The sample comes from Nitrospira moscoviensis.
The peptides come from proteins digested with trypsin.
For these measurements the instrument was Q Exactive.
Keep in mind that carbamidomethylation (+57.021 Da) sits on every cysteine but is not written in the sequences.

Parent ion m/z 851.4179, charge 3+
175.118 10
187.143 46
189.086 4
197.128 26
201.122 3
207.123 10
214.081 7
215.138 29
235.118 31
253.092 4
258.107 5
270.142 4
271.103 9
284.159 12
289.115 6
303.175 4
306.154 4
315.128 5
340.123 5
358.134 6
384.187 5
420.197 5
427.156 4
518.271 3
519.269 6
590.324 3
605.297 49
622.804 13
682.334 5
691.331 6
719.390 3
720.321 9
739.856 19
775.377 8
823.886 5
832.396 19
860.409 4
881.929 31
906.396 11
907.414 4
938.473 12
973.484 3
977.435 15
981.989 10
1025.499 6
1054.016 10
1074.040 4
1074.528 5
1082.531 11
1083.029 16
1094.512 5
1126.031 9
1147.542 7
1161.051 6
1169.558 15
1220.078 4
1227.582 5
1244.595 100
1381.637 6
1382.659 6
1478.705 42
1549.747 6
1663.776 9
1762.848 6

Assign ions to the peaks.
175.118 = y1+, 187.143 = a2+, 189.086 = internal TS, 197.128 = b2-H2O+, 201.122 = internal SI, 207.123 = internal PH-CO, 215.138 = b2+, 235.118 = internal PH, 284.159 = b3-H2O+, 289.115 = internal SSGG, 303.175 = y2+, 306.154 = internal APH, 420.197 = internal NAPH, 518.271 = y4+, 605.297 = y5+, 622.804 = y11++, 682.334 = y12-H2O++, 691.331 = y12++, 720.321 = y6+, 739.856 = y13++, 775.377 = y14++, 823.886 = y15-NH3++, 832.396 = y15++, 881.929 = y16++, 906.396 = y7+, 938.473 = y17++, 973.484 = y18-NH3++, 977.435 = y8+, 981.989 = y18++, 1025.499 = y19++, 1054.016 = y20++, 1074.528 = b12+, 1082.531 = y21++, 1083.029 = y21++ isotope, 1126.031 = y22++, 1147.542 = y10+, 1161.051 = y23-NH3++, 1169.558 = y23++, 1220.078 = y24++, 1227.582 = y11-NH3+, 1244.595 = y11+, 1381.637 = y12+, 1478.705 = y13+, 1549.747 = y14+, 1663.776 = y15+, 1762.848 = y16+

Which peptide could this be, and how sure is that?
1. ITSSGGSSIVNAPHPGLAWDSTNQR (firm, 99%)

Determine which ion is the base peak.
You are looking at y11+ at m/z 1244.595, which corresponds to the last 11 residues (PGLAWDSTNQR), charge 1+.

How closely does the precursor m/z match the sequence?
The error is -3.8 ppm relative to the theoretical m/z of 851.4211.

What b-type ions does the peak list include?
b2 and b12.